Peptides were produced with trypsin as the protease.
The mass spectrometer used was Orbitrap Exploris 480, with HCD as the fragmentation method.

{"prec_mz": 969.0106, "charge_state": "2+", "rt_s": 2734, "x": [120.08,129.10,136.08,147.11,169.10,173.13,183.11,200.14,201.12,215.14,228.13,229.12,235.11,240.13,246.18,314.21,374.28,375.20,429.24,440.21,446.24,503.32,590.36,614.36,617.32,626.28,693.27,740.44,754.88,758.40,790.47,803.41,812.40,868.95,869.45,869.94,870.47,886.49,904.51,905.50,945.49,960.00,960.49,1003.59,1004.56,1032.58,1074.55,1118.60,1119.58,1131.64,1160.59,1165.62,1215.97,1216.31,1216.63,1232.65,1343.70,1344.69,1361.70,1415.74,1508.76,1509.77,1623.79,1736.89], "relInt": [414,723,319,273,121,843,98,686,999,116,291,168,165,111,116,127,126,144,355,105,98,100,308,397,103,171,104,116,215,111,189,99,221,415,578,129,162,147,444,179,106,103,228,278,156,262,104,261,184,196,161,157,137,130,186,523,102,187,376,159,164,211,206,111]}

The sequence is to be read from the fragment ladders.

Precursor m/z 969.0106 at 2+ works out to 1936.007 Da neutral mass.

The y series goes from the C-terminus, and its starting value is water plus a proton (19.018):
y1 147.11: +128.09 = K
y2 246.18: +99.07 = V
y3 374.28: +128.10 = K
y4 503.32: +129.04 = E
y5 590.36: +87.04 = S
y7 790.47: +200.11 = a gap that fits L/I + S, or T + V (order open)
y8 904.51: +114.04 = N
y9 1003.59: +99.08 = V
y10 1118.60: +115.01 = D
y11 1232.65: +114.05 = N
y12 1361.70: +129.05 = E
y13 1508.76: +147.06 = F
y14 1623.79: +115.03 = D
y15 1736.89: +113.10 = L/I
From the last y ion to the intact peptide (MH+): 200.12 = a gap that fits L/I + S, or T + V (order open)

From the N-terminus, the b series, with one proton (1.007) as its origin:
b2 201.12: +200.11 = a gap that fits L/I + S, or T + V (order open)
b3 314.21: +113.09 = L/I
b4 429.24: +115.03 = D

Sequence with mass gaps: {200.11}LDFENDVN{200.11}SEKVK. Mass does not tell L from I, so L stands for either.

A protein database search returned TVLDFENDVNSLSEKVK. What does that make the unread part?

200.11 = TV (calculated 200.116)
200.11 = SL (calculated 200.116)
Peptide mass: 1935.979 Da (calculated).

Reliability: good, 90%
Matched peaks: b2 201.12; a2 173.13; y1-H2O 129.10; y15 2+ isotope 869.45; y11 1232.65; y8 904.51; y15 2+ 868.95; immonium F 120.08; y12 1361.70; b4 429.24; y5 590.36; y9 1003.59; y1 147.11; y10 1118.60; precursor-NH3 2+ 960.49; y14 2+ 812.40; y13 2+ 754.88; y13 isotope 1509.77; y14 1623.79; y7 790.47; y12-NH3 1344.69; int(LD) 229.12; y13 1508.76; b3 314.21; y3 374.28; y2 246.18; y15 1736.89; precursor-H2O 2+ 960.00; y12-H2O 1343.70; y4 503.32; y14-H2O 2+ 803.41; b2-H2O 183.11